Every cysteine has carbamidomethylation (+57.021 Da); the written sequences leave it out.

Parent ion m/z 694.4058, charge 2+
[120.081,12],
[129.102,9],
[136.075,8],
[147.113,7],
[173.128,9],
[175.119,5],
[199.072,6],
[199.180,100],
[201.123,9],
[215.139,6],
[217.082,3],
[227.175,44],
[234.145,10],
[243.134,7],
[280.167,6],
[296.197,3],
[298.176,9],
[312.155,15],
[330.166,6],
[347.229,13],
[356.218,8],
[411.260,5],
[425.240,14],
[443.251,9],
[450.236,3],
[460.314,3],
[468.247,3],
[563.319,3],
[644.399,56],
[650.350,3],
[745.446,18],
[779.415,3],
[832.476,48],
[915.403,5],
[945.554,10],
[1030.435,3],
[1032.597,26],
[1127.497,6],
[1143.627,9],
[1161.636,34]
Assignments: 147.113 = y1 +K | 234.145 = y2 +S | 347.229 = y3 +L | 460.314 = y4 +I | 644.399 = y6 +PS | 745.446 = y7 +T | 832.476 = y8 +S | 945.554 = y9 +L | 1032.597 = y10 +S | 1161.636 = y11 +E | 227.175 = b2 +LI | 356.218 = b3 +E | 443.251 = b4 +S | 129.102 = y1-H2O | 1143.627 = y11-H2O | 425.240 = b4-H2O | 199.180 = a2 | 173.128 = internal SL-CO | 199.072 = internal ES-H2O | 201.123 = internal SL | 215.139 = internal IE-CO | 217.082 = internal ES | 243.134 = internal IE | 280.167 = internal PSI-H2O | 298.176 = internal PSI | 312.155 = internal IES-H2O | 330.166 = internal IES | 411.260 = internal PSIL
Shortlist:
- LIESLSTPSILSK, probability 99%
Modified residues: none | Error: +0.0 ppm | Explained intensity: 90% | Order taken from the database: P8-S9

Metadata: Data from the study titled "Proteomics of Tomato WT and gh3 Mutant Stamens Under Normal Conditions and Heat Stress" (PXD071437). Material from Solanum lycopersicum was analysed. The sample: strain: Micro-Tom; material: stamens from 10 mm floral buds. Digested with trypsin. Acquired on Q Exactive.